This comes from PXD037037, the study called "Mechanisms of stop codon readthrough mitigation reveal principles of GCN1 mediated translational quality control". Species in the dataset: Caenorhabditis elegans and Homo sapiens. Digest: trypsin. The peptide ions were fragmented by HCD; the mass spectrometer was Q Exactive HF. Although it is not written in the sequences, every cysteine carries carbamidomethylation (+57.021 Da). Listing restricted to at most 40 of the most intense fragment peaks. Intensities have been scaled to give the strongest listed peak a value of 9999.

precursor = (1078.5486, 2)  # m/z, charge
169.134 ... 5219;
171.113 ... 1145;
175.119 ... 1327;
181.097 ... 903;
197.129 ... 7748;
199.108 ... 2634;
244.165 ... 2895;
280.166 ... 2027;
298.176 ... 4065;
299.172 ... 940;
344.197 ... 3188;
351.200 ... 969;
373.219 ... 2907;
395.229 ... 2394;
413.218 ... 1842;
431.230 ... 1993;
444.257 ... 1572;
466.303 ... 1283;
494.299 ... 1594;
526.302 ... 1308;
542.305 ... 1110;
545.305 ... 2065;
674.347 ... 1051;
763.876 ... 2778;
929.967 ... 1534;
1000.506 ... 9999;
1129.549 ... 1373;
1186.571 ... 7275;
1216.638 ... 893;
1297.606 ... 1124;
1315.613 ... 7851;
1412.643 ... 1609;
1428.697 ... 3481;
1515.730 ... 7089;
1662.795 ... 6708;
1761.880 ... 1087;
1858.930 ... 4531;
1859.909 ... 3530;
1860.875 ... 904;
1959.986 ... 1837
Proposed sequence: VPTPVFSIEGEPTQETAPTR
Assignment confidence: very high, 99%
Lower-ranked matches: none
Modifications: none; Formula: C95H150N24O33; Precursor error: +1.4 ppm; Matched intensity: 82%; Organism: Caenorhabditis elegans; Residues whose order the peaks leave open: V1-P2, P12-Q14, P18-T19
Peak assignments: 1000.506: y9, 1315.613: y12, 197.129: b2, 1186.571: y11, 1515.730: y14, 1662.795: y15, 169.134: a2, 1858.930: y17, 298.176: b3, 1428.697: y13, 344.197: internal-PVF, 373.219: y3, 199.108: internal-PT, 395.229: b4, 545.305: y5, 280.166: b3-18, 431.230: internal-PVFS, 494.299: b5, 444.257: y4, 929.967: y17(2+), 1129.549: y10, 175.119: y1, 466.303: a5, 171.113: internal-PT-28, 1297.606: y12-18, 1761.880: y16, 674.347: y6, 181.097: internal-PT-18